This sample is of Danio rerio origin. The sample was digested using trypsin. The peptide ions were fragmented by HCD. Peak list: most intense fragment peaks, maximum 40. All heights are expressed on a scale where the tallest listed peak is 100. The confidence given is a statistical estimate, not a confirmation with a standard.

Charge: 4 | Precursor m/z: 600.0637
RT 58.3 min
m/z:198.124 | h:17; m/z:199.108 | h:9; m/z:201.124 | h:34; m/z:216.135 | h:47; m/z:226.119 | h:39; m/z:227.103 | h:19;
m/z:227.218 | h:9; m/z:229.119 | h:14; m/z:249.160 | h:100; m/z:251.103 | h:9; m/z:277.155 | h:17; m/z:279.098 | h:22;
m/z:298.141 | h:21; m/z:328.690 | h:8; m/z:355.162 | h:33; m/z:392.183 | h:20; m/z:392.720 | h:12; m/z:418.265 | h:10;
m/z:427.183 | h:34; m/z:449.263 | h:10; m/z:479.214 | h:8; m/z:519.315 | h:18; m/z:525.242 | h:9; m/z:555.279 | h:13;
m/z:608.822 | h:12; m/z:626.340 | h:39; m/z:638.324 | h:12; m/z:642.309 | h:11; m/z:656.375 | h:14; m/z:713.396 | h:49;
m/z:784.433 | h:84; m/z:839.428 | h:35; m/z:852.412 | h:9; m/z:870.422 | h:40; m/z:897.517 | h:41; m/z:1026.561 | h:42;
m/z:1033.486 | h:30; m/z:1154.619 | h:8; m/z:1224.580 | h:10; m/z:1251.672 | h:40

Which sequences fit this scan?
- IYDLSKPEAEPQEIAGHTSAIK [99%]

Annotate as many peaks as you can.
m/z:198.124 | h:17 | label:internal PQ-CO; m/z:199.108 | h:9 | label:internal PE-CO; m/z:201.124 | h:34 | label:y4-NH3 2+; m/z:216.135 | h:47 | label:internal SK; m/z:226.119 | h:39 | label:internal PQ; m/z:227.103 | h:19 | label:internal PE;
m/z:227.218 | h:9 | label:none; m/z:229.119 | h:14 | label:internal DL; m/z:249.160 | h:100 | label:a2; m/z:251.103 | h:9 | label:internal YD-CO; m/z:277.155 | h:17 | label:b2; m/z:279.098 | h:22 | label:internal YD;
m/z:298.141 | h:21 | label:internal PEA; m/z:328.690 | h:8 | label:y6 2+; m/z:355.162 | h:33 | label:internal EPQ; m/z:392.183 | h:20 | label:b3; m/z:392.720 | h:12 | label:y8 2+; m/z:418.265 | h:10 | label:y4;
m/z:427.183 | h:34 | label:internal PEAE; m/z:449.263 | h:10 | label:y9 2+; m/z:479.214 | h:8 | label:internal YDLS; m/z:519.315 | h:18 | label:y5; m/z:525.242 | h:9 | label:none; m/z:555.279 | h:13 | label:none;
m/z:608.822 | h:12 | label:none; m/z:626.340 | h:39 | label:y12 2+; m/z:638.324 | h:12 | label:none; m/z:642.309 | h:11 | label:none; m/z:656.375 | h:14 | label:y6; m/z:713.396 | h:49 | label:y7;
m/z:784.433 | h:84 | label:y8; m/z:839.428 | h:35 | label:y16 2+; m/z:852.412 | h:9 | label:none; m/z:870.422 | h:40 | label:none; m/z:897.517 | h:41 | label:y9; m/z:1026.561 | h:42 | label:y10;
m/z:1033.486 | h:30 | label:none; m/z:1154.619 | h:8 | label:y11; m/z:1224.580 | h:10 | label:none; m/z:1251.672 | h:40 | label:y12

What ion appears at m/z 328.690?
The peak at m/z 328.690 comes from y6 2+, that is, the last 6 residues (HTSAIK), charge 2+.

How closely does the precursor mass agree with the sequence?
Error in ppm: +1.4 (calculated m/z 600.0629).